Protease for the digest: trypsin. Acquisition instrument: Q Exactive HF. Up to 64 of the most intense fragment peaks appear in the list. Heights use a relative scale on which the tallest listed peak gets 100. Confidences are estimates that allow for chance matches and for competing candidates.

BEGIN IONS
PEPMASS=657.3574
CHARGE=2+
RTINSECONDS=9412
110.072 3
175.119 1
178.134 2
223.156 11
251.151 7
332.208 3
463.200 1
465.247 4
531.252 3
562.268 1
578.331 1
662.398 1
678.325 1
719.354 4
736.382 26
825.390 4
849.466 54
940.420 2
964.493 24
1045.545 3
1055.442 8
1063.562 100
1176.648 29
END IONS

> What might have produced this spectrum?
HIVDIPSFMVR
Probability correct: 99%

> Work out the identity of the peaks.
imm(H) (110.072) | y1 (175.119) | a2 (223.156) | b2 (251.151) | b3-H2O (332.208) | internal PSFM (463.200) | b4 (465.247) | internal PSFMV (562.268) | b5 (578.331) | y6-NH3 (719.354) | y6 (736.382) | y7 (849.466) | y8 (964.493) | y9-H2O (1045.545) | y9 (1063.562) | y10 (1176.648)
Probably co-isolated: AWDDFFPGSDR, 2+, precursor 656.78. Ions: y5 (531.252) | y6 (678.325) | y7 (825.390) | y8 (940.420) | y9 (1055.442)